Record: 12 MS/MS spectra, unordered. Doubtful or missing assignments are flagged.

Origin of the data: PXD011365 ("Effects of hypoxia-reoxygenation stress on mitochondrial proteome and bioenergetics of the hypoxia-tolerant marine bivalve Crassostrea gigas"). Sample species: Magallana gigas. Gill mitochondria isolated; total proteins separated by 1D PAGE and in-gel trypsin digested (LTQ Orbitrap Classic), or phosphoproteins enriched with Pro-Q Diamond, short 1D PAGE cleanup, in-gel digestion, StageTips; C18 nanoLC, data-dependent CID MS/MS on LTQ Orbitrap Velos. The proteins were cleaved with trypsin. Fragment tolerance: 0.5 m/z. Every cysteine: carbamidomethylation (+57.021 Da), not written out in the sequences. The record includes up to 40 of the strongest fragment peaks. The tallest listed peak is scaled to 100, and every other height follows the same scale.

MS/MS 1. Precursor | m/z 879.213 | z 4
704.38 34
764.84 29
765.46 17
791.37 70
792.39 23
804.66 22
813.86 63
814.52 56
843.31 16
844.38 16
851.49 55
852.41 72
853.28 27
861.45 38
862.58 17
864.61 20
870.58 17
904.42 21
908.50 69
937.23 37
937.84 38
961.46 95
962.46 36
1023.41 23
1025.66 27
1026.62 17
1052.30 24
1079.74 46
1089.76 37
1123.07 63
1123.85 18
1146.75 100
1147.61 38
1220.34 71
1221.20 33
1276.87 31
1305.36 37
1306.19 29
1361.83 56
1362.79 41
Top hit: DIGEHSEELLLLSEIEELKNFLGISEESVLK picked at isotope +1
Conf.: 90%
Labelled peaks: 704.38 y6 | 791.37 y7 +S | 904.42 y8 +I | 961.46 y9 +G | 1025.66 b18^2+ | 1089.76 b19^2+ +K | 1146.75 b20^2+ +N | 764.84 b20^3+ | 1220.34 b21^2+ +F | 813.86 b21^3+ | 1276.87 b22^2+ +L | 851.49 b22^3+ | 1305.36 b23^2+ +G | 870.58 b23^3+ | 1361.83 b24^2+ +I | 937.23 b25^3+ +S | 1023.41 b27^3+ +EE | 1052.30 b28^3+ +S | 1123.07 b30^3+ +VL | 844.38 y15-H2O^2+ | 792.39 y7 isotope | 962.46 y9 isotope

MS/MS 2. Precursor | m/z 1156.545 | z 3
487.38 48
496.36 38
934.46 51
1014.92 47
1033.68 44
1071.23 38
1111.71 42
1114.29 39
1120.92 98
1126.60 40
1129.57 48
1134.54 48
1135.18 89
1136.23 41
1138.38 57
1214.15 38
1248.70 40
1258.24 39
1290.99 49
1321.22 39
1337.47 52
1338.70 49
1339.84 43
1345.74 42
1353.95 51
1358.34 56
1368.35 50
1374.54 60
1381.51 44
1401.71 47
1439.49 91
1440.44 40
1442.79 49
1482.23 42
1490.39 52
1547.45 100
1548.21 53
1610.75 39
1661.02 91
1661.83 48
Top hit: DALNEYAYDAELAGLSYDLMNTVCGMVLQVK picked at isotope +1
Conf.: 90%
Labelled peaks: 487.38 y4 | 934.46 y8 | 1033.68 y9 +V | 1134.54 y10 +T | 1248.70 y11 +N | 1014.92 y18^2+ | 1345.74 y24^2+ | 1381.51 y25^2+ +A | 1126.60 b10 | 1439.49 b13 +ELA | 1547.45 b28^2+ | 1661.02 b30^2+ +QV | 1258.24 b23-H2O^2+ | 1440.44 b13 isotope

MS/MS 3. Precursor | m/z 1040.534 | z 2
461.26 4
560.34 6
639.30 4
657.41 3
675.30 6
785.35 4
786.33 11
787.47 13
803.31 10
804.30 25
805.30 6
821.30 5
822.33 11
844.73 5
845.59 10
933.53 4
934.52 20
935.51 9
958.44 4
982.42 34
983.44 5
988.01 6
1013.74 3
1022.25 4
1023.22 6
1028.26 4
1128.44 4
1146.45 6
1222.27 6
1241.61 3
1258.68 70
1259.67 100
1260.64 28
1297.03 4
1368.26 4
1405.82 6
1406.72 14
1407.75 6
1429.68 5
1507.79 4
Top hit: TLEDN[+0.9840]TFPQVFNIVNTVK
Conf.: 55%
Runners-up: TLEDNTFPQ[+0.9840]VFNIVNTVK (30%)
Labelled peaks, taking the likeliest candidate: 461.26 y4 | 560.34 y5 +V | 787.47 y7 +NI | 934.52 y8 +F | 1258.68 y11 +PQV | 1405.82 y12 +F | 933.53 y16^2+ | 675.30 b6 | 822.33 b7 +F | 1146.45 b10 +PQV | 1241.61 y11-NH3 | 657.41 b6-H2O | 804.30 b7-H2O | 1128.44 b10-H2O | 935.51 y8 isotope

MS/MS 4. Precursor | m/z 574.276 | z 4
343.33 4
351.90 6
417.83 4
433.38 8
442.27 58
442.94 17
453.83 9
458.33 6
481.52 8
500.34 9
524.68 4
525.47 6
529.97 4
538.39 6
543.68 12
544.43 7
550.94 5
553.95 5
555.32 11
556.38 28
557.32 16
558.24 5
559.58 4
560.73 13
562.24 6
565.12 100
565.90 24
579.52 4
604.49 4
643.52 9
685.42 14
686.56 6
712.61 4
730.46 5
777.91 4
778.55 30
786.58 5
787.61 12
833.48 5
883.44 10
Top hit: KDVETM[+15.9949]GGSSQASVEGTTHTVR picked at isotope +1
Conf.: 85%
Labelled peaks: 579.52 y11^2+ | 643.52 y12^2+ +Q | 730.46 y14^2+ +SS | 787.61 y16^2+ +GG | 343.33 b3 +KDV | 417.83 b8^2+ | 604.49 b12^2+ | 883.44 y8-NH3 | 778.55 y16-H2O^2+ | 555.32 b5-H2O | 556.38 b5-NH3 | 500.34 y9^2+ or y15-H2O^3+

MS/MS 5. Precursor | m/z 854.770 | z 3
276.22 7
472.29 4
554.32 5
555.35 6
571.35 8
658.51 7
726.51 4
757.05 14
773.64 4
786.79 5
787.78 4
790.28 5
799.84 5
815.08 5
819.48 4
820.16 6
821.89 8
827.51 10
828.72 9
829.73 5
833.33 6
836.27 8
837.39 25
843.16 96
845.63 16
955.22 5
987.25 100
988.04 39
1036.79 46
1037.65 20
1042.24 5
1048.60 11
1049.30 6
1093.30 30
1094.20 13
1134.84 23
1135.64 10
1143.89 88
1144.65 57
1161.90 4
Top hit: FQTIVPSVYAIGDCIQGPM[+15.9949]LAHK picked at isotope +1
Conf.: 90%
Labelled peaks: 845.63 y15^2+ | 987.25 y18^2+ +PSV | 1036.79 y19^2+ +V | 1093.30 y20^2+ +I | 1143.89 y21^2+ +T | 276.22 b2 +FQ | 773.64 b7 | 1134.84 y21-H2O^2+ | 472.29 b4-H2O | 571.35 b5-H2O

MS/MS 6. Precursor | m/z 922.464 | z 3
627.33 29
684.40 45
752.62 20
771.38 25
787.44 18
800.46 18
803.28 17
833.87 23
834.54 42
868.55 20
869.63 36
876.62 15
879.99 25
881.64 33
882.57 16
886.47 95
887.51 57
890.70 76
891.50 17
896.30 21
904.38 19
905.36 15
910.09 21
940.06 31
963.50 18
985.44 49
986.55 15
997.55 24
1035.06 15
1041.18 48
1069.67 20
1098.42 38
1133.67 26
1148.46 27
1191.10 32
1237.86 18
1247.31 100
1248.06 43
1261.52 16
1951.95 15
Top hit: AQEIAQQNHLPCIYLVDSGGANLPR picked at isotope +1
Conf.: 85%
Labelled peaks: 627.33 y6 | 684.40 y7 +G | 771.38 y8 +S | 886.47 y9 +D | 985.44 y10 +V | 1261.52 y12 +YL | 752.62 b13^2+ | 833.87 b14^2+ +Y | 890.70 b15^2+ +L | 940.06 b16^2+ +V | 997.55 b17^2+ +D | 1041.18 b18^2+ +S | 1069.67 b19^2+ +G | 1247.31 b23^2+ | 881.64 b15-H2O^2+ | 1098.42 y11 or b20^2+ | 1133.67 b21^2+ or b10 | 887.51 y9 isotope | 986.55 y10 isotope

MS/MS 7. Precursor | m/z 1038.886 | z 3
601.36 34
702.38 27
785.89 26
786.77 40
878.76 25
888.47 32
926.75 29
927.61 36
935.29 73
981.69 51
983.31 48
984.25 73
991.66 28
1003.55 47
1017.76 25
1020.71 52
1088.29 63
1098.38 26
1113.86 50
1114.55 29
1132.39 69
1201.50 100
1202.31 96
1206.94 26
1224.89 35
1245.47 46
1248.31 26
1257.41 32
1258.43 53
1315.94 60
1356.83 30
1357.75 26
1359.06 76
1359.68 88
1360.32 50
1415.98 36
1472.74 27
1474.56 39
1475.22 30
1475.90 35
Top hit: IGLLSDINLANHPGLINLLEDGETPEDLK picked at isotope +1
Conf.: 95%
Labelled peaks: 601.36 y5 | 702.38 y6 +T | 888.47 y8 +GE | 1003.55 y9 +D | 1132.39 y10 +E | 1245.47 y11 +L | 1472.74 y13 +NL | 1088.29 y20^2+ | 1201.50 y22^2+ +NL | 1258.43 y23^2+ +I | 1315.94 y24^2+ +D | 1359.68 y25^2+ +S | 935.29 b18^2+ | 991.66 b19^2+ +L | 1113.86 b21^2+ +ED | 1206.94 b23^2+ +GE | 1257.41 b24^2+ +T | 1114.55 y10-H2O | 1248.31 b24-H2O^2+ | 878.76 y16^2+ or b17^2+ | 1415.98 y26^2+ or b14

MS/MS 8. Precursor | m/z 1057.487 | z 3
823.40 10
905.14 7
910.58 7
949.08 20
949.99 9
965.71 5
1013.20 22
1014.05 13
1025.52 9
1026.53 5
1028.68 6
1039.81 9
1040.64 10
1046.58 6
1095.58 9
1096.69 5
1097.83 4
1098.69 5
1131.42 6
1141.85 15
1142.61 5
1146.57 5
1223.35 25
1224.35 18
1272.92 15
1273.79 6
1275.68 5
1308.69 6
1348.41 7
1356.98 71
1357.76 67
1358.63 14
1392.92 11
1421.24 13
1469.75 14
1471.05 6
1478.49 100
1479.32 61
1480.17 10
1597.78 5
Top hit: SQNGAPAVYSAVKPSDSWTQAN[+0.9840]SPTGYEEK
Conf.: 85%
Runners-up: SQNGAPAVYSAVKPSDSWTQ[+0.9840]ANSPTGYEEK (10%)
Labelled peaks, taking the likeliest candidate: 823.40 y7 | 910.58 y8 +S | 1025.52 y9 +N[+0.9840] | 1098.69 y20^2+ | 1141.85 y21^2+ +S | 1356.98 y25^2+ | 1392.92 y26^2+ +A | 1421.24 y27^2+ +G | 1478.49 y28^2+ +N | 1046.58 b11 | 1223.35 b24^2+ | 1348.41 y25-H2O^2+ | 1026.53 y9 isotope

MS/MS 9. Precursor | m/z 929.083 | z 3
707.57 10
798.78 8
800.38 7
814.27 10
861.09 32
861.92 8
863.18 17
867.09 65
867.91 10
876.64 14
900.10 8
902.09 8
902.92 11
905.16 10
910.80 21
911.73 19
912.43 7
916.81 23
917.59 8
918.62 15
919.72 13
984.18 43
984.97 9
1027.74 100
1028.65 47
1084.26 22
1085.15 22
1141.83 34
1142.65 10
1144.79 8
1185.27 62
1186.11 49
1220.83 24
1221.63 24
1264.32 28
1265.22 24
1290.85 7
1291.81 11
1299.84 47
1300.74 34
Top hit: SVASASDISLEEDDLESTMKADDEAR picked at isotope +1
Conf.: 90%
Labelled peaks: 798.78 y14^2+ | 863.18 y15^2+ +E | 984.18 y17^2+ +LE | 1027.74 y18^2+ +S | 1084.26 y19^2+ +I | 1141.83 y20^2+ +D | 1185.27 y21^2+ +S | 1220.83 y22^2+ +A | 814.27 y22^3+ | 1264.32 y23^2+ +S | 1299.84 y24^2+ +A | 867.09 y24^3+ | 900.10 y25^3+ +V | 1290.85 y24-H2O^2+ | 800.38 b9-H2O

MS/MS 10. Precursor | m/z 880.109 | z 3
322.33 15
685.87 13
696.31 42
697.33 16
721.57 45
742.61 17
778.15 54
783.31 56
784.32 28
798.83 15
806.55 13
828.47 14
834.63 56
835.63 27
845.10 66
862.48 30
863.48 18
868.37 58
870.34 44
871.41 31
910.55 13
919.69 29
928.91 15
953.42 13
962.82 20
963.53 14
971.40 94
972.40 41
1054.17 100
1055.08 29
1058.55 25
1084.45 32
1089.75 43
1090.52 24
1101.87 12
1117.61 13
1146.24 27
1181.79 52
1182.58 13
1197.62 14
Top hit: FEALAPYLVSHNVLITSSN[+0.9840]GSDFR
Conf.: 95%
Labelled peaks: 322.33 y2 +FR | 696.31 y6 | 783.31 y7 +S | 870.34 y8 +S | 971.40 y9 +T | 1084.45 y10 +I | 1197.62 y11 +L | 1054.17 y19^2+ | 1089.75 y20^2+ +A | 1146.24 y21^2+ +L | 1181.79 y22^2+ +A | 721.57 b13^2+ | 778.15 b14^2+ +L | 834.63 b15^2+ +I | 928.91 b17^2+ +TS | 1101.87 b21^2+ | 953.42 y9-H2O | 919.69 b17-H2O^2+ | 697.33 y6 isotope | 784.32 y7 isotope | 871.41 y8 isotope | 972.40 y9 isotope

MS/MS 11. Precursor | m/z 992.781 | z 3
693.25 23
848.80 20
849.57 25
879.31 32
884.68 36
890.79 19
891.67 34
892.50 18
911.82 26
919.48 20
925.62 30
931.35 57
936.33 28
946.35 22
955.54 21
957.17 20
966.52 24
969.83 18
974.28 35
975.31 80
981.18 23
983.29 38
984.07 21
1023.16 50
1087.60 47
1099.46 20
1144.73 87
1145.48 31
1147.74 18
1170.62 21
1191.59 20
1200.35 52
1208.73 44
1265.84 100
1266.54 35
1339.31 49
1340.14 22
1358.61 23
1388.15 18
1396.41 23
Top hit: ALNFNQNENYASTTNFGEEYDHLQR picked at isotope +1
Conf.: 80%
Labelled peaks: 848.80 y14^2+ | 884.68 y15^2+ +A | 1023.16 y17^2+ +NY | 1087.60 y18^2+ +E | 1144.73 y19^2+ +N | 1208.73 y20^2+ +Q | 1265.84 y21^2+ +N | 1339.31 y22^2+ +F | 1396.41 y23^2+ +N | 957.17 y16-H2O^2+ | 1191.59 b10-NH3 | 931.35 b8 or y23^3+

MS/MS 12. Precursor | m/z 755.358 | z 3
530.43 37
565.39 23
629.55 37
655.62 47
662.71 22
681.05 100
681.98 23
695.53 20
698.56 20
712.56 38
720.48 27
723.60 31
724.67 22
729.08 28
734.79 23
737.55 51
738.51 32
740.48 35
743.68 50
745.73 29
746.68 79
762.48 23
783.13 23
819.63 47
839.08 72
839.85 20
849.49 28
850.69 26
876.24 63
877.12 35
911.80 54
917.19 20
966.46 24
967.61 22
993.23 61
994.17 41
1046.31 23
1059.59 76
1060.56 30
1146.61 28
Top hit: YDYANLYGGEFQFNIGHVR picked at isotope +1
Conf.: 90%
Labelled peaks: 695.53 y6 | 681.05 y12^2+ | 762.48 y13^2+ +Y | 876.24 y15^2+ +NL | 911.80 y16^2+ +A | 993.23 y17^2+ +Y | 662.71 y17^3+ | 740.48 b6 | 1146.61 b10